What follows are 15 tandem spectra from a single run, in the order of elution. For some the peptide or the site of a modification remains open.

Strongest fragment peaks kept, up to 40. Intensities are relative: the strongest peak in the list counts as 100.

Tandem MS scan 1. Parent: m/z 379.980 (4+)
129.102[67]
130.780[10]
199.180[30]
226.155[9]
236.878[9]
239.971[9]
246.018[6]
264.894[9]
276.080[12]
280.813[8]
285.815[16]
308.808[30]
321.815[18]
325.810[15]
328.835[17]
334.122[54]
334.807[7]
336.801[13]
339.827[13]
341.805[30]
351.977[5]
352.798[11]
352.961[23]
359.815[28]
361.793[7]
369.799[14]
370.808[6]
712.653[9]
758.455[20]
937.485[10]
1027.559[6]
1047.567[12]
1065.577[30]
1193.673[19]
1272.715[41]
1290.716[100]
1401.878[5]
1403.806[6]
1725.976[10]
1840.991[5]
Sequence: LLPKKTESHHKAK
Reliability: fairly confident
Next best: none in contention
Labelled peaks:
129.102[67] y1-H2O
130.780[10] none
199.180[30] a2
226.155[9] none
236.878[9] none
239.971[9] none
246.018[6] none
264.894[9] none
276.080[12] none
280.813[8] none
285.815[16] none
308.808[30] none
321.815[18] none
325.810[15] none
328.835[17] none
334.122[54] none
334.807[7] none
336.801[13] none
339.827[13] none
341.805[30] none
351.977[5] none
352.798[11] none
352.961[23] none
359.815[28] none
361.793[7] none
369.799[14] none
370.808[6] none
712.653[9] none
758.455[20] none
937.485[10] y8
1027.559[6] none
1047.567[12] y9-H2O
1065.577[30] y9
1193.673[19] y10
1272.715[41] y11-H2O
1290.716[100] y11
1401.878[5] none
1403.806[6] y12
1725.976[10] none
1840.991[5] none

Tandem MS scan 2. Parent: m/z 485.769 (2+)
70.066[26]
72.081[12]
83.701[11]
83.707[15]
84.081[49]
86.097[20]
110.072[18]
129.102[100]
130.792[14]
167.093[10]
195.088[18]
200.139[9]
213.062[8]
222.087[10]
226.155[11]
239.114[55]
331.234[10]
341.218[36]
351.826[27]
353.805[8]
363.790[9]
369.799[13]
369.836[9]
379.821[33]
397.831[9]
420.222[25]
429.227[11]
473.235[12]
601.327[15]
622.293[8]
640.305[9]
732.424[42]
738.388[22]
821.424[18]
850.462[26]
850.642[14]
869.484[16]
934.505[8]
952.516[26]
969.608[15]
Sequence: THSAKDAKL
Reliability: confident
Next best: none in contention
Labelled peaks:
70.066[26] none
72.081[12] none
83.701[11] none
83.707[15] none
84.081[49] imm(K-NH3)
86.097[20] imm(L/I)
110.072[18] imm(H)
129.102[100] none
130.792[14] none
167.093[10] none
195.088[18] none
200.139[9] none
213.062[8] none
222.087[10] none
226.155[11] none
239.114[55] b2
331.234[10] y3
341.218[36] none
351.826[27] none
353.805[8] none
363.790[9] none
369.799[13] none
369.836[9] none
379.821[33] none
397.831[9] none
420.222[25] b8^2+
429.227[11] none
473.235[12] none
601.327[15] none
622.293[8] b6-H2O
640.305[9] b6
732.424[42] y7
738.388[22] none
821.424[18] b8-H2O
850.462[26] none
850.642[14] none
869.484[16] y8
934.505[8] none
952.516[26] none
969.608[15] none

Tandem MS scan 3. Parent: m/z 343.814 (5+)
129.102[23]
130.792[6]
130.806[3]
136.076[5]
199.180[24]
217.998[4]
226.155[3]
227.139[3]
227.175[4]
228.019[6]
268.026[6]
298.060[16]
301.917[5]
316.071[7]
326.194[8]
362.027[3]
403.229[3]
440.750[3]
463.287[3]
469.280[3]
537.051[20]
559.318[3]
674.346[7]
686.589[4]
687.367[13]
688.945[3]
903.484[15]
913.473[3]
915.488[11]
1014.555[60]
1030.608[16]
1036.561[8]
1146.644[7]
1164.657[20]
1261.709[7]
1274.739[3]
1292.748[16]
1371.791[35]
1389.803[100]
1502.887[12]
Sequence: VLLPKKTESQKTKSK
Reliability: fairly confident
Next best: none in contention
Labelled peaks:
129.102[23] y1-H2O
130.792[6] none
130.806[3] none
136.076[5] none
199.180[24] int. LL-CO
217.998[4] none
226.155[3] int. PK
227.139[3] none
227.175[4] int. LL
228.019[6] none
268.026[6] none
298.060[16] none
301.917[5] none
316.071[7] none
326.194[8] none
362.027[3] none
403.229[3] none
440.750[3] none
463.287[3] y4
469.280[3] none
537.051[20] none
559.318[3] none
674.346[7] none
686.589[4] none
687.367[13] none
688.945[3] none
903.484[15] none
913.473[3] none
915.488[11] none
1014.555[60] none
1030.608[16] none
1036.561[8] y9
1146.644[7] y10-H2O
1164.657[20] y10
1261.709[7] none
1274.739[3] y11-H2O
1292.748[16] y11
1371.791[35] y12-H2O
1389.803[100] y12
1502.887[12] y13

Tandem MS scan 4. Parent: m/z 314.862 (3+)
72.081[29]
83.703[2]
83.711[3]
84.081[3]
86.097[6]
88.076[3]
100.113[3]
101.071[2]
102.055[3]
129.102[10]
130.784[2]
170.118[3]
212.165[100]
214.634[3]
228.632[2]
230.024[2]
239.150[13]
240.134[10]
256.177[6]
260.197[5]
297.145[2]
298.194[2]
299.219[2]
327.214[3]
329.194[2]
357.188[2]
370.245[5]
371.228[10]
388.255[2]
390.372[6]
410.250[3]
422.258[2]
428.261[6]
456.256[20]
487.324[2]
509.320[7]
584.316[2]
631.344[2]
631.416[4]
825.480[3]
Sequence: VRAEVQKL
Reliability: confident
Next best: none in contention
Labelled peaks:
72.081[29] imm(V)
83.703[2] none
83.711[3] none
84.081[3] imm(K-NH3)
86.097[6] imm(L/I)
88.076[3] none
100.113[3] none
101.071[2] imm(Q)
102.055[3] imm(E)
129.102[10] none
130.784[2] none
170.118[3] none
212.165[100] none
214.634[3] none
228.632[2] b4^2+
230.024[2] none
239.150[13] b2-NH3
240.134[10] none
256.177[6] b2
260.197[5] y2
297.145[2] none
298.194[2] none
299.219[2] a3
327.214[3] b3
329.194[2] none
357.188[2] int. RAE
370.245[5] y3-H2O
371.228[10] y3-NH3
388.255[2] y3
390.372[6] none
410.250[3] none
422.258[2] y7^2+
428.261[6] a4
456.256[20] b4
487.324[2] y4
509.320[7] none
584.316[2] none
631.344[2] none
631.416[4] none
825.480[3] none

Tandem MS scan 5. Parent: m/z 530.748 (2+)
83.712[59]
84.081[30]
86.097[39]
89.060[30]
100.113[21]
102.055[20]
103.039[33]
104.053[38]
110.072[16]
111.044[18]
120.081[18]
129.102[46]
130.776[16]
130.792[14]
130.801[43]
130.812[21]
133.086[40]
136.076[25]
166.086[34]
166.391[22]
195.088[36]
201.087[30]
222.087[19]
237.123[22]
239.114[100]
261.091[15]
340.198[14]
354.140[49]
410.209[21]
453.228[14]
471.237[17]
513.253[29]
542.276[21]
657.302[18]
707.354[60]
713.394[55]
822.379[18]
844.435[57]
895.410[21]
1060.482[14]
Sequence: THDPNKMAF
Reliability: confident
Next best: none in contention
Labelled peaks:
83.712[59] none
84.081[30] imm(K-NH3)
86.097[39] none
89.060[30] none
100.113[21] none
102.055[20] none
103.039[33] none
104.053[38] imm(M)
110.072[16] imm(H)
111.044[18] none
120.081[18] imm(F)
129.102[46] none
130.776[16] none
130.792[14] none
130.801[43] none
130.812[21] none
133.086[40] none
136.076[25] none
166.086[34] y1
166.391[22] none
195.088[36] none
201.087[30] none
222.087[19] none
237.123[22] y2
239.114[100] b2
261.091[15] none
340.198[14] int. PNK
354.140[49] b3
410.209[21] none
453.228[14] none
471.237[17] int. PNKM
513.253[29] none
542.276[21] int. PNKMA
657.302[18] none
707.354[60] y6
713.394[55] none
822.379[18] y7
844.435[57] none
895.410[21] b8
1060.482[14] precursor

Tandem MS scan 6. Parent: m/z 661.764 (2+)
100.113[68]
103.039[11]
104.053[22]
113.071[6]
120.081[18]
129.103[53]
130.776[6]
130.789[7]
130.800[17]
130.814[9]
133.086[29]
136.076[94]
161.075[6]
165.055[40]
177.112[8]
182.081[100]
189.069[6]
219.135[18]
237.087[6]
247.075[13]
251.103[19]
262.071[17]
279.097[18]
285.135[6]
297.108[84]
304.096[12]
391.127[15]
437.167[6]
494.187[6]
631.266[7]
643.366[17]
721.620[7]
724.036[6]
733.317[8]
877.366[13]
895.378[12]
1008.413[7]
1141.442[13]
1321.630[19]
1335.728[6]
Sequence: VGYGTDSASGMDY
Reliability: fairly confident
Next best: none in contention
Labelled peaks:
100.113[68] none
103.039[11] none
104.053[22] imm(M)
113.071[6] none
120.081[18] none
129.103[53] a2
130.776[6] none
130.789[7] none
130.800[17] none
130.814[9] none
133.086[29] none
136.076[94] imm(Y)
161.075[6] int. GM-CO
165.055[40] none
177.112[8] none
182.081[100] y1
189.069[6] int. GM
219.135[18] none
237.087[6] none
247.075[13] int. MD
251.103[19] none
262.071[17] none
279.097[18] y2-H2O
285.135[6] none
297.108[84] y2
304.096[12] int. GMD
391.127[15] int. SGMD
437.167[6] int. YGTD
494.187[6] none
631.266[7] none
643.366[17] none
721.620[7] none
724.036[6] none
733.317[8] b8-H2O
877.366[13] b10-H2O
895.378[12] b10
1008.413[7] b11-H2O
1141.442[13] b12
1321.630[19] none
1335.728[6] none

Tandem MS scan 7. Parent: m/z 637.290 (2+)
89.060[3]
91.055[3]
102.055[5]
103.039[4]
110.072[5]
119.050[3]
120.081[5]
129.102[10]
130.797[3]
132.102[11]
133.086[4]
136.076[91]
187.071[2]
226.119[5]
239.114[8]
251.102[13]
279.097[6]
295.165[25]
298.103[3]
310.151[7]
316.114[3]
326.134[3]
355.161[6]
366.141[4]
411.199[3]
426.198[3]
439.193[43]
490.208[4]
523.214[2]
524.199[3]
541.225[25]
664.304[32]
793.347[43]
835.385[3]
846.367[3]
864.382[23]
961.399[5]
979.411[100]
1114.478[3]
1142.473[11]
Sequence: THAEPQEADYL
Reliability: confident
Next best: none in contention
Labelled peaks:
89.060[3] none
91.055[3] none
102.055[5] imm(E)
103.039[4] none
110.072[5] imm(H)
119.050[3] none
120.081[5] none
129.102[10] none
130.797[3] none
132.102[11] y1
133.086[4] none
136.076[91] imm(Y)
187.071[2] int. AD
226.119[5] int. PQ
239.114[8] b2
251.102[13] int. DY-CO
279.097[6] int. DY
295.165[25] y2
298.103[3] int. EAD-H2O
310.151[7] b3
316.114[3] int. EAD
326.134[3] none
355.161[6] int. EPQ
366.141[4] none
411.199[3] a4
426.198[3] int. AEPQ
439.193[43] b4
490.208[4] b9^2+
523.214[2] none
524.199[3] none
541.225[25] int. PQEAD
664.304[32] b6
793.347[43] b7
835.385[3] y7
846.367[3] b8-H2O
864.382[23] b8
961.399[5] b9-H2O
979.411[100] b9
1114.478[3] a10
1142.473[11] b10

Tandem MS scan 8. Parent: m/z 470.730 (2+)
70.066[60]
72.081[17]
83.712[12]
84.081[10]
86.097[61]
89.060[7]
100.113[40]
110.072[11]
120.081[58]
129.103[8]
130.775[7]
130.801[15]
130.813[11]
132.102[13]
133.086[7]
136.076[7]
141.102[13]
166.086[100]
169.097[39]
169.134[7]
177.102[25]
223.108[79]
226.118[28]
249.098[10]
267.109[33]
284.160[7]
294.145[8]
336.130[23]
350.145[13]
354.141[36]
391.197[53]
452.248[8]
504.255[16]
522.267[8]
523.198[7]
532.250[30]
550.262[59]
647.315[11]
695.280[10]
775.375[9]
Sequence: EHSPVPAGF
Reliability: confident
Next best: none in contention
Labelled peaks:
70.066[60] imm(P)
72.081[17] imm(V)
83.712[12] none
84.081[10] none
86.097[61] none
89.060[7] none
100.113[40] none
110.072[11] imm(H)
120.081[58] imm(F)
129.103[8] none
130.775[7] none
130.801[15] none
130.813[11] none
132.102[13] none
133.086[7] none
136.076[7] none
141.102[13] int. PA-CO
166.086[100] y1
169.097[39] int. PA
169.134[7] none
177.102[25] none
223.108[79] y2
226.118[28] int. PAG
249.098[10] b2-H2O
267.109[33] b2
284.160[7] int. SPV
294.145[8] y3
336.130[23] b3-H2O
350.145[13] none
354.141[36] b3
391.197[53] y4
452.248[8] none
504.255[16] none
522.267[8] a5
523.198[7] none
532.250[30] b5-H2O
550.262[59] b5
647.315[11] b6
695.280[10] none
775.375[9] b8

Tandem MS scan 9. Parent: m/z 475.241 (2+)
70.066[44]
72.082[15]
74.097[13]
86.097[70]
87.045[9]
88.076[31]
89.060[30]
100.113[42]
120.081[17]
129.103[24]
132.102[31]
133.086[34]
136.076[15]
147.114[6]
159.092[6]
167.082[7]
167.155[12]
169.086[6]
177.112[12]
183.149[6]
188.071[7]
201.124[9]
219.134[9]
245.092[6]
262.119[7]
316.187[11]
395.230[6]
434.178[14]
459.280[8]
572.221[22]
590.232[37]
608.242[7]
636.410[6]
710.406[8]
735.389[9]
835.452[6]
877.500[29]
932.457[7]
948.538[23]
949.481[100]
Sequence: [Gln->pyro-Glu]-QHANSSPLL
Reliability: fairly confident
Next best: none in contention
Labelled peaks:
70.066[44] imm(P)
72.082[15] none
74.097[13] none
86.097[70] imm(L/I)
87.045[9] none
88.076[31] none
89.060[30] none
100.113[42] none
120.081[17] none
129.103[24] none
132.102[31] y1
133.086[34] none
136.076[15] none
147.114[6] none
159.092[6] none
167.082[7] none
167.155[12] none
169.086[6] none
177.112[12] none
183.149[6] none
188.071[7] none
201.124[9] none
219.134[9] none
245.092[6] none
262.119[7] none
316.187[11] none
395.230[6] none
434.178[14] b4
459.280[8] none
572.221[22] none
590.232[37] b6-H2O
608.242[7] b6
636.410[6] none
710.406[8] none
735.389[9] none
835.452[6] none
877.500[29] none
932.457[7] none
948.538[23] none
949.481[100] none

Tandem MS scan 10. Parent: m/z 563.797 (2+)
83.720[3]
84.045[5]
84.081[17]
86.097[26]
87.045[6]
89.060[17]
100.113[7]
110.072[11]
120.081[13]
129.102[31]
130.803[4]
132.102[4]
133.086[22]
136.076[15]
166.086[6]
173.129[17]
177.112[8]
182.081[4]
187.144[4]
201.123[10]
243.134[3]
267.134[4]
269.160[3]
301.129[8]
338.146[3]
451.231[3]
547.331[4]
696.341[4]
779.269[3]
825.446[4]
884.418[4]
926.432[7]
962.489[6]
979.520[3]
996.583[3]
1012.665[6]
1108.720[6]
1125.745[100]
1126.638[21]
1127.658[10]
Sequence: KTFNIKNDF
Reliability: tentative
Next best: none in contention
Labelled peaks:
83.720[3] none
84.045[5] none
84.081[17] imm(K-NH3)
86.097[26] imm(L/I)
87.045[6] none
89.060[17] none
100.113[7] none
110.072[11] none
120.081[13] imm(F)
129.102[31] none
130.803[4] none
132.102[4] none
133.086[22] none
136.076[15] none
166.086[6] y1
173.129[17] none
177.112[8] none
182.081[4] none
187.144[4] none
201.123[10] none
243.134[3] none
267.134[4] none
269.160[3] none
301.129[8] none
338.146[3] none
451.231[3] none
547.331[4] none
696.341[4] none
779.269[3] none
825.446[4] none
884.418[4] none
926.432[7] none
962.489[6] none
979.520[3] none
996.583[3] none
1012.665[6] none
1108.720[6] none
1125.745[100] none
1126.638[21] none
1127.658[10] none

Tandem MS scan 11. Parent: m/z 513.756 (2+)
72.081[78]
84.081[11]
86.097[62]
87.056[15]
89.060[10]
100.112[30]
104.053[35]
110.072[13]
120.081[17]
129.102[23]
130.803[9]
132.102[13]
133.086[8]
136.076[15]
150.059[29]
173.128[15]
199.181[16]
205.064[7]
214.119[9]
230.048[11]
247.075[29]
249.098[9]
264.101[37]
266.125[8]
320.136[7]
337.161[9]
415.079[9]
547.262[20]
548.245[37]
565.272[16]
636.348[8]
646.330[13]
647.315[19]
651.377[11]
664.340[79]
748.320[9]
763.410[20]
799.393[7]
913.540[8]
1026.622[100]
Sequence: QHALDVVNM
Reliability: confident
Next best: none in contention
Labelled peaks:
72.081[78] imm(V)
84.081[11] none
86.097[62] imm(L/I)
87.056[15] imm(N)
89.060[10] none
100.112[30] none
104.053[35] imm(M)
110.072[13] imm(H)
120.081[17] none
129.102[23] none
130.803[9] none
132.102[13] none
133.086[8] none
136.076[15] none
150.059[29] y1
173.128[15] none
199.181[16] none
205.064[7] none
214.119[9] int. VN
230.048[11] none
247.075[29] y2-NH3
249.098[9] b2-NH3
264.101[37] y2
266.125[8] b2
320.136[7] b3-NH3
337.161[9] b3
415.079[9] none
547.262[20] b5-H2O
548.245[37] b5-NH3
565.272[16] b5
636.348[8] a6
646.330[13] b6-H2O
647.315[19] b6-NH3
651.377[11] none
664.340[79] b6
748.320[9] none
763.410[20] b7
799.393[7] none
913.540[8] none
1026.622[100] none

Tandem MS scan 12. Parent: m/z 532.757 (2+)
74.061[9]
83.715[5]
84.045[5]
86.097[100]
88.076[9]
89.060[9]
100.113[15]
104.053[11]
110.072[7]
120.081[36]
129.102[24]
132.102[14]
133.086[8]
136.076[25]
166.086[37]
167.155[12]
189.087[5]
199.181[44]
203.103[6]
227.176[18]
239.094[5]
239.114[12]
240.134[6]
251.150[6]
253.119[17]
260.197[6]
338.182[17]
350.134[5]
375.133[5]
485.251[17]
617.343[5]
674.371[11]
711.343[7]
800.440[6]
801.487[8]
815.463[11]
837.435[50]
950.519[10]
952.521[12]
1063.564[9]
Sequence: THVFPETSF
Reliability: confident
Next best: none in contention
Labelled peaks:
74.061[9] a1
83.715[5] none
84.045[5] imm(E-H2O)
86.097[100] none
88.076[9] none
89.060[9] none
100.113[15] none
104.053[11] none
110.072[7] imm(H)
120.081[36] imm(F)
129.102[24] none
132.102[14] none
133.086[8] none
136.076[25] none
166.086[37] y1
167.155[12] none
189.087[5] none
199.181[44] none
203.103[6] none
227.176[18] none
239.094[5] none
239.114[12] b2
240.134[6] none
251.150[6] none
253.119[17] y2
260.197[6] none
338.182[17] b3
350.134[5] none
375.133[5] none
485.251[17] b4
617.343[5] none
674.371[11] none
711.343[7] b6
800.440[6] none
801.487[8] none
815.463[11] none
837.435[50] none
950.519[10] none
952.521[12] none
1063.564[9] none

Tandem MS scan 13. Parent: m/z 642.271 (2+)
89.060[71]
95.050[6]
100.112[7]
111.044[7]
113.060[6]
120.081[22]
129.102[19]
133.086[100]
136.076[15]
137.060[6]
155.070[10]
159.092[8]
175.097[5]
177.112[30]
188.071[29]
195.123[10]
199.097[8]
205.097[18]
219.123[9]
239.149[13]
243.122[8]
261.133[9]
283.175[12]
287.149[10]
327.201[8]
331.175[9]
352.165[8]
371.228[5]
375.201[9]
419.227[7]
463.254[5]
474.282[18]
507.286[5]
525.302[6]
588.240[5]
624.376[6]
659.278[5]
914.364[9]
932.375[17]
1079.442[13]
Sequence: GTYHEAGSEFW
Reliability: fairly confident
Next best: none in contention
Labelled peaks:
89.060[71] none
95.050[6] none
100.112[7] none
111.044[7] none
113.060[6] none
120.081[22] imm(F)
129.102[19] none
133.086[100] none
136.076[15] imm(Y)
137.060[6] none
155.070[10] none
159.092[8] imm(W)
175.097[5] none
177.112[30] none
188.071[29] none
195.123[10] none
199.097[8] none
205.097[18] y1
219.123[9] none
239.149[13] none
243.122[8] none
261.133[9] none
283.175[12] none
287.149[10] none
327.201[8] none
331.175[9] none
352.165[8] y2
371.228[5] none
375.201[9] none
419.227[7] none
463.254[5] none
474.282[18] none
507.286[5] none
525.302[6] none
588.240[5] b5
624.376[6] none
659.278[5] b6
914.364[9] b9-H2O
932.375[17] b9
1079.442[13] b10

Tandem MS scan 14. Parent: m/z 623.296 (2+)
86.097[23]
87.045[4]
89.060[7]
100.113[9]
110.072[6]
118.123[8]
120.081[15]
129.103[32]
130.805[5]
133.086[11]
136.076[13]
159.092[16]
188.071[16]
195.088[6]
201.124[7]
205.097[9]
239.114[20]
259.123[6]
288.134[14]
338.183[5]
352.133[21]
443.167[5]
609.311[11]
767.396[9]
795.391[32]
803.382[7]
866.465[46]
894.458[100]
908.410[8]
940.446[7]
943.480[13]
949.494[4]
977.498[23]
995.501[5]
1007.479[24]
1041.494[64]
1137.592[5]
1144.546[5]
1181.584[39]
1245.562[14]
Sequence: THVRDWVM[Oxidation]W
Reliability: confident
Next best: none in contention
Labelled peaks:
86.097[23] none
87.045[4] none
89.060[7] none
100.113[9] none
110.072[6] imm(H)
118.123[8] none
120.081[15] none
129.103[32] none
130.805[5] none
133.086[11] none
136.076[13] none
159.092[16] imm(W)
188.071[16] none
195.088[6] none
201.124[7] none
205.097[9] y1
239.114[20] b2
259.123[6] none
288.134[14] y2-CH4SO
338.183[5] b3
352.133[21] y2
443.167[5] none
609.311[11] b5
767.396[9] a6
795.391[32] b6
803.382[7] none
866.465[46] a7
894.458[100] b7
908.410[8] y6
940.446[7] none
943.480[13] y7-CH4SO
949.494[4] none
977.498[23] b8-CH4SO
995.501[5] none
1007.479[24] y7
1041.494[64] b8
1137.592[5] none
1144.546[5] y8
1181.584[39] none
1245.562[14] none

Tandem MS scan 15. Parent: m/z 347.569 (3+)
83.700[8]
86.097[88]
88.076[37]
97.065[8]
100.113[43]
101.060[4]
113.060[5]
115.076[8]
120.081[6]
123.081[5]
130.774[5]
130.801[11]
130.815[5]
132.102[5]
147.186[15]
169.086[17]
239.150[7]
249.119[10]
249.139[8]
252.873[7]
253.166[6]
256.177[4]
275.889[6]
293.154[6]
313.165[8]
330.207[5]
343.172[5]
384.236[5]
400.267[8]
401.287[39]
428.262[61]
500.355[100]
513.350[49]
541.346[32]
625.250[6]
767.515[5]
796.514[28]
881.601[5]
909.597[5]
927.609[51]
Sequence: IRTGLVRLL
Reliability: confident
Next best: none in contention
Labelled peaks:
83.700[8] none
86.097[88] imm(L/I)
88.076[37] none
97.065[8] none
100.113[43] none
101.060[4] none
113.060[5] none
115.076[8] none
120.081[6] none
123.081[5] none
130.774[5] none
130.801[11] none
130.815[5] none
132.102[5] y1
147.186[15] none
169.086[17] none
239.150[7] none
249.119[10] none
249.139[8] none
252.873[7] none
253.166[6] b2-NH3
256.177[4] int. VR
275.889[6] none
293.154[6] none
313.165[8] none
330.207[5] none
343.172[5] none
384.236[5] none
400.267[8] a4
401.287[39] y3
428.262[61] b4
500.355[100] y4
513.350[49] a5
541.346[32] b5
625.250[6] none
767.515[5] none
796.514[28] b7
881.601[5] a8
909.597[5] b8
927.609[51] y8

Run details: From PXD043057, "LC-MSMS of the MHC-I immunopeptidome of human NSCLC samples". The sample is from Homo sapiens. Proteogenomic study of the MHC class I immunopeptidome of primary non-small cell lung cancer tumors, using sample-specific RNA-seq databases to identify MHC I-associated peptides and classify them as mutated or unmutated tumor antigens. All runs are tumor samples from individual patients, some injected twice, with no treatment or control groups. The sample: material: lung tumor tissue; clinical group: non-small cell lung carcinoma; extract: MHC class I immunoprecipitation (W6/32), eluted peptides. These are peptides measured without any protease digest. MS instrument: orbitrap.